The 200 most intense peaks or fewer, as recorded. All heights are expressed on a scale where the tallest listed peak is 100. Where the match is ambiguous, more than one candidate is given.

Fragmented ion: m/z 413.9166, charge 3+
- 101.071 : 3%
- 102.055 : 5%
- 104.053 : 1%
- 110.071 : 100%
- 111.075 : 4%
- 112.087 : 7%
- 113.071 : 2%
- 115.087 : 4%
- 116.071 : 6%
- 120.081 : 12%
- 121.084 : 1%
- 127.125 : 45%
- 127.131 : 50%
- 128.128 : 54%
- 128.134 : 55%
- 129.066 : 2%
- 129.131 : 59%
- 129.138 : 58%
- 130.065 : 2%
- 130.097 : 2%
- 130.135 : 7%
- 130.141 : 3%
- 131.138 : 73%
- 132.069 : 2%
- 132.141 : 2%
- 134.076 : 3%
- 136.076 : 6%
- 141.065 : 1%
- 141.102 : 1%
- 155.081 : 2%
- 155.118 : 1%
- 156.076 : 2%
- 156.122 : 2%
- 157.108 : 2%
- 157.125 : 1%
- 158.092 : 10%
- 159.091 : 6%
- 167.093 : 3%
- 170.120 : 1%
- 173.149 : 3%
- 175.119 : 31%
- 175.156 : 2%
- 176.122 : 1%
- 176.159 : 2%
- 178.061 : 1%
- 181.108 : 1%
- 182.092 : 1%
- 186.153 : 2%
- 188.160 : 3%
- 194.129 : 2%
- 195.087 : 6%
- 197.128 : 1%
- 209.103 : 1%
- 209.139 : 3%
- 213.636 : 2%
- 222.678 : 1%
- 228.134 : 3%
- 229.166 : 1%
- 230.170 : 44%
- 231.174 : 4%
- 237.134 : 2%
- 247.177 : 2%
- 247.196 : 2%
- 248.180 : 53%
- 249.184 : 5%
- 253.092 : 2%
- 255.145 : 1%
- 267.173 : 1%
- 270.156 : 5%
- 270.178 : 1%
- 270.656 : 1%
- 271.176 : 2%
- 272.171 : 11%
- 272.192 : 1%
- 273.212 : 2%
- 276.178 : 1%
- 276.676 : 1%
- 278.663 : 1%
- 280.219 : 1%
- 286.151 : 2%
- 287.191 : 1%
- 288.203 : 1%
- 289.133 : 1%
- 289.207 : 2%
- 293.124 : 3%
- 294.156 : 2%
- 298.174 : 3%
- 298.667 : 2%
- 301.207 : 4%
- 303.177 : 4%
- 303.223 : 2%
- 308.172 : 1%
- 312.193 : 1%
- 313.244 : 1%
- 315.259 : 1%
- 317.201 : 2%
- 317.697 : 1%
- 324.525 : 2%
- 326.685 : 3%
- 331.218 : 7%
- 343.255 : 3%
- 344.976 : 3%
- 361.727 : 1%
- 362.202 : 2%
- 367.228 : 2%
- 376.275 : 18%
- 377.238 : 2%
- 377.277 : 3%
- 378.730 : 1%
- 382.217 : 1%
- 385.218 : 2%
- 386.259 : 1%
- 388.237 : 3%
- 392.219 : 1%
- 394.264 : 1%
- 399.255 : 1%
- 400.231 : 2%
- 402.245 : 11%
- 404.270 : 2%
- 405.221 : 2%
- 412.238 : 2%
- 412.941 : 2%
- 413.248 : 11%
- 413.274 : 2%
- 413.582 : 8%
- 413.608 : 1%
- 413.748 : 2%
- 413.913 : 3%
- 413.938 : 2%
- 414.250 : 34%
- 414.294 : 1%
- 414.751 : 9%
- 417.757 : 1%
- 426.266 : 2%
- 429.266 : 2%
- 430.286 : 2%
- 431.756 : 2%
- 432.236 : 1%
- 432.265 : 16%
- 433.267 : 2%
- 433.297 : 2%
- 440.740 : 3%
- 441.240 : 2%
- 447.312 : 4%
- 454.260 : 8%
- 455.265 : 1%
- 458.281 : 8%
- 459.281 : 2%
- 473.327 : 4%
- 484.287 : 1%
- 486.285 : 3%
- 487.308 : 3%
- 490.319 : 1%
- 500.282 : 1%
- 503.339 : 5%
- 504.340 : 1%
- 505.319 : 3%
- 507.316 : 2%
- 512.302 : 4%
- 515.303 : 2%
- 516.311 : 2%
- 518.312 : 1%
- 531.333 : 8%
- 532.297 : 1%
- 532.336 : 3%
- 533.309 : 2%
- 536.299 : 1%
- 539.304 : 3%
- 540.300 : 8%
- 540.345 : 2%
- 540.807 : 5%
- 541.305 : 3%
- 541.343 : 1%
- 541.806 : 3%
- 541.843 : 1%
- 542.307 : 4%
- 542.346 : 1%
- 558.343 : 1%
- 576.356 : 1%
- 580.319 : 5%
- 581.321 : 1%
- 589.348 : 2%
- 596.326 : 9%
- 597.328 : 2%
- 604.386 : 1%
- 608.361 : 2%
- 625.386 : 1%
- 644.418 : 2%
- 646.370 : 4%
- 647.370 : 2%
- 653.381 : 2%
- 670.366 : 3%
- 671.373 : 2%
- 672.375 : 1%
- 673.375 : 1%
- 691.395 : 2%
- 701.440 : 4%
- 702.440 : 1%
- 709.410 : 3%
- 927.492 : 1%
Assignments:
175.119	y1 +R
303.177	y2 +Q
402.245	y3 +V
539.304	y4 +H
270.156	y4^2
596.326	y5 +G
298.667	y5^2
709.410	y6 +L
331.218	b1 +(tmt)-T
432.265	b2 +T
531.333	b3 +V
644.418	b4 +L
701.440	b5 +G
157.108	y1-H2O
158.092	y1-NH3
286.151	y2-NH3
385.218	y3-NH3
303.223	a1
404.270	a2
503.339	a3
294.156	internal-GHV
308.172	internal-LGH
101.071	Q immonium
110.071	H immonium
112.087	R-NH3 immonium
230.170	cleaved tag
127.125	reporter ion
127.131	reporter ion
128.128	reporter ion
128.134	reporter ion
129.131	reporter ion
129.138	reporter ion
130.135	reporter ion
130.141	reporter ion
131.138	reporter ion
111.075	H immonium isotope
132.141	reporter ion isotope
176.122	y1 isotope
231.174	cleaved tag isotope
270.656	y4^2 isotope
433.267	b2 isotope
504.340	a3 isotope
532.336	b3 isotope
597.328	y5 isotope
702.440	b5 isotope
Peptide call: (tmt)-TTVLGHVQR
ID confidence: 0.99
Modified residues: a TMT 6/10/11-plex tag on the N-terminus
Calculated mass: 1238.7298 Da
Precursor mass error: -1.5 ppm
Explained intensity: 61%
Cleavages seen: 8 of 8
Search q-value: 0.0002
Protein: ATP-dependent 6-phosphofructokinase (PFKM, A0A669CBE2)
Residues: 295-303
Protein's organism: Oreochromis niloticus
Order not shown by the fragments: none

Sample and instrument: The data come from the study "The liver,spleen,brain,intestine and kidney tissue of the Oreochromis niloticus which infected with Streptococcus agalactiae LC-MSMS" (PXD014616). Material from Oreochromis niloticus niloticus was analysed. Conditions of this sample: fraction: 10. Digestion was done with trypsin. How were the spectra acquired? On Q Exactive, using HCD.